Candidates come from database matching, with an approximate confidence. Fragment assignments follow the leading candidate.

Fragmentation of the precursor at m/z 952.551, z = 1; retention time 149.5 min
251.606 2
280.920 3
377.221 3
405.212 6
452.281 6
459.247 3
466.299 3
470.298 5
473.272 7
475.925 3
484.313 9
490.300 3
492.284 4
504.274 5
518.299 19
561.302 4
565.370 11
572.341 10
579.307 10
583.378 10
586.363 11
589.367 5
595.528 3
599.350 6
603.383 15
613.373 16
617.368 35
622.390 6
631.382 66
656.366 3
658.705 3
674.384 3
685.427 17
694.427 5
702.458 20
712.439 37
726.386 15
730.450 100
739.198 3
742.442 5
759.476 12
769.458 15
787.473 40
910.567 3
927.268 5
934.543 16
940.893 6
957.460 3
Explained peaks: [(405.212, "internal LFSG"), (490.300, "a5"), (492.284, "y5"), (518.299, "b5"), (561.302, "y6-H2O"), (603.383, "a6"), (613.373, "b6-H2O"), (631.382, "b6"), (702.458, "a7"), (712.439, "b7-H2O"), (726.386, "y7"), (730.450, "b7"), (759.476, "a8"), (769.458, "b8-H2O"), (787.473, "b8"), (934.543, "precursor-H2O")]
Shortlist:
  ILFSGIVGF	very high, 99%
Molecular formula: C48H73N9O11; Explained intensity: 65%; Backbone bonds with an ion: 6 of 8; Protein: Guanylate cyclase soluble subunit beta-1 (GUCY1B1, Q02153); Protein positions: 422-430; Species: Homo sapiens; Stretches of unproven order: F3-S4

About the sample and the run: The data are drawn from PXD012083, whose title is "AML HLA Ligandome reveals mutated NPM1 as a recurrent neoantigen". Derived from Homo sapiens. The study profiles HLA class I and class II (HLA-DR) ligandomes of primary acute myeloid leukemia tumor samples and two AML cell lines to look for endogenous neoantigens from recurrent shared mutations such as NPM1. Thirteen patient PBMC samples were each measured three times with complementary acquisition methods on an Orbitrap Elite, and the cell lines were measured on a Fusion Lumos. Conditions of this sample: material: peripheral blood mononuclear cells; clinical group: acute myeloid leukemia; extract: HLA-bound peptides (immunoprecipitation). The samples were not digested with a protease. Fragmentation was done with CID.